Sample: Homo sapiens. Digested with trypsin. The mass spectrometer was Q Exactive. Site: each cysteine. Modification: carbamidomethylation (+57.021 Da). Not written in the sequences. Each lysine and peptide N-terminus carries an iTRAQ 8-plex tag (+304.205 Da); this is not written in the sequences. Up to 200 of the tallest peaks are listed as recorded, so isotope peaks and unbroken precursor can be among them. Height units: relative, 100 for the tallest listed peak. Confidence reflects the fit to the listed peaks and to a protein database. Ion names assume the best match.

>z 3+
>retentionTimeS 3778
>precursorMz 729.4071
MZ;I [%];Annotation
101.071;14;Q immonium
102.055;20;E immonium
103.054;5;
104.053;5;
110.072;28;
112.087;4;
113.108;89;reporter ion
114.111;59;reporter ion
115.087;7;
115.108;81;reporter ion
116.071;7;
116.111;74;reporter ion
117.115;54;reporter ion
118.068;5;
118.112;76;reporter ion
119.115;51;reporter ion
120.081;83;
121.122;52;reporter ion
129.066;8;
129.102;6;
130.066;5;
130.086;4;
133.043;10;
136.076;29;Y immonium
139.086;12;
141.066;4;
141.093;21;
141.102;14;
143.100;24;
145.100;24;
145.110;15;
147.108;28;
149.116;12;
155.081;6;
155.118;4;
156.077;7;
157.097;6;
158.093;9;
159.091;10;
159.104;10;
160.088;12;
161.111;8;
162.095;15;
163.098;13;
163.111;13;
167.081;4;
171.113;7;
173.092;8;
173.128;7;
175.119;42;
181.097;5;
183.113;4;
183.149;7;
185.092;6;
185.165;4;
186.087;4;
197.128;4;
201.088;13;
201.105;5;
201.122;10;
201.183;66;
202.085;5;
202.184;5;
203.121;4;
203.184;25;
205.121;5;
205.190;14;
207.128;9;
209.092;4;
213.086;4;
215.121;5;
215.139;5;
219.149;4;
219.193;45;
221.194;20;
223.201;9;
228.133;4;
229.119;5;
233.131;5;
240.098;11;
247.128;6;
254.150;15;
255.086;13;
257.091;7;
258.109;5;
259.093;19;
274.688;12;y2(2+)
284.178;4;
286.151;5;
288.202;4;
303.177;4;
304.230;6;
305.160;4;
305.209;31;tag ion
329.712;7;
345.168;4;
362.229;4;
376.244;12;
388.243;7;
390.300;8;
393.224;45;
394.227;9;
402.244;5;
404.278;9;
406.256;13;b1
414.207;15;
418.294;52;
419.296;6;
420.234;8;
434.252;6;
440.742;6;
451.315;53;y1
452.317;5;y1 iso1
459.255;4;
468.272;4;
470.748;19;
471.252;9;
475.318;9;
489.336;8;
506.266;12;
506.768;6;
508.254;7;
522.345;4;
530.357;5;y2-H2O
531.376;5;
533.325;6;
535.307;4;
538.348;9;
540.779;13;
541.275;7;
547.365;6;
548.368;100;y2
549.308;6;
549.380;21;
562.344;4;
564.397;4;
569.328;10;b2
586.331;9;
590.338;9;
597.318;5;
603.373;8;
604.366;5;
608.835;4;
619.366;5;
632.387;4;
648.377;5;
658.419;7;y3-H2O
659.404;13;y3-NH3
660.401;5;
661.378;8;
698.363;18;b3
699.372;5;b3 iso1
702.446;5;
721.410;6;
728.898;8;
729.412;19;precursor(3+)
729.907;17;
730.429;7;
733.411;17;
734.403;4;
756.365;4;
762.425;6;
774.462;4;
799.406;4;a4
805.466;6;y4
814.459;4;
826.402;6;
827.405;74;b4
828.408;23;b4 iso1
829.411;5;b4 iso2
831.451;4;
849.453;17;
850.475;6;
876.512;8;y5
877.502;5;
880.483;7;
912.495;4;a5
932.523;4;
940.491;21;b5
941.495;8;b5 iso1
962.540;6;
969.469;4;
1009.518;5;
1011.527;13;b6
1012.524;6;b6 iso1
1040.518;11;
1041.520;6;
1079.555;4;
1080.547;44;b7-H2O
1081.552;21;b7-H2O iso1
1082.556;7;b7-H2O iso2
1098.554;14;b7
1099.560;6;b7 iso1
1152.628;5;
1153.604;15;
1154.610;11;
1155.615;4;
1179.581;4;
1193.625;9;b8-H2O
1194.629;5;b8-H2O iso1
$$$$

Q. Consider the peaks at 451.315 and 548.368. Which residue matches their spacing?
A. With a residue mass of 97.053, proline (P) matches the gap of 97.053.

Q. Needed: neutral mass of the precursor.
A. Result 2185.199 Da; calc: (m/z − 1.00728) × 3.

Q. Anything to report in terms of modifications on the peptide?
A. None to report.

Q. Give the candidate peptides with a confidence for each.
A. TYEEIASLVAEQPK (confidence 99%)